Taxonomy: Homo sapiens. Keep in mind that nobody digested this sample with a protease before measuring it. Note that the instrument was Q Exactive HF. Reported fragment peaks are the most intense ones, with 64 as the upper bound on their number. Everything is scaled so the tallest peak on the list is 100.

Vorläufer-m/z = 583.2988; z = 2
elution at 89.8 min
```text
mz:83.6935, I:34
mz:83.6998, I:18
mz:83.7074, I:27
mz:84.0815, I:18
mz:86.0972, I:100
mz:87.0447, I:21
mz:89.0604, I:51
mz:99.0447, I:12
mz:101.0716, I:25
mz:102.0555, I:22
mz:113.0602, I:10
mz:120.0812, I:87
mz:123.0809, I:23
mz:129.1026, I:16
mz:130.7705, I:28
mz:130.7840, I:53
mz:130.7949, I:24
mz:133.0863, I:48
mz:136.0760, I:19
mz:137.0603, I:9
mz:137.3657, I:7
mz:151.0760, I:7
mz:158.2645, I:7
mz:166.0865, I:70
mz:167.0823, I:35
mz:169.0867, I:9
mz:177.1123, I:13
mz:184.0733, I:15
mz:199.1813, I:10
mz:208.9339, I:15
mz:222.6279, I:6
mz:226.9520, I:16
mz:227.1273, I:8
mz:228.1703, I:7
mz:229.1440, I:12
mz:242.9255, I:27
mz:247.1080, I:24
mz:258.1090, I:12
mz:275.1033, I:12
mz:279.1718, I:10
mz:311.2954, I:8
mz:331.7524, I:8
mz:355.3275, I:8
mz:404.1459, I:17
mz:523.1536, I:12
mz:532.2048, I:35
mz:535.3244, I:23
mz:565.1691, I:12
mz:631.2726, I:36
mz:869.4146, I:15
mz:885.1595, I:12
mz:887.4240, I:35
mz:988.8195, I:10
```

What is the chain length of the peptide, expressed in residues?
Residue count: 9.

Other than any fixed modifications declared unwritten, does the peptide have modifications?
Yes, the peptide bears cyclisation to pyroglutamate on the N-terminus.

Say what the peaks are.
y1 +F 166.0865 | y2 +L 279.1718 | y4 +KQ 535.3244 | b2 +[Gln->pyro-Glu]-QY 275.1033 | b3 +E 404.1459 | b4 +Q 532.2048 | b5 +V 631.2726 | b7 +KQ 887.4240 | b7-H2O 869.4146 | a2 247.1080 | internal-VK 228.1703 | internal-EQ 258.1090 | K-NH3 immonium 84.0815 | L/I immonium 86.0972 | Q immonium 101.0716 | E immonium 102.0555 | F immonium 120.0812 | Y immonium 136.0760

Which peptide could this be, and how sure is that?
[Gln->pyro-Glu]-QYEQVKQLF
Confidence: 0.99
Alternatives: none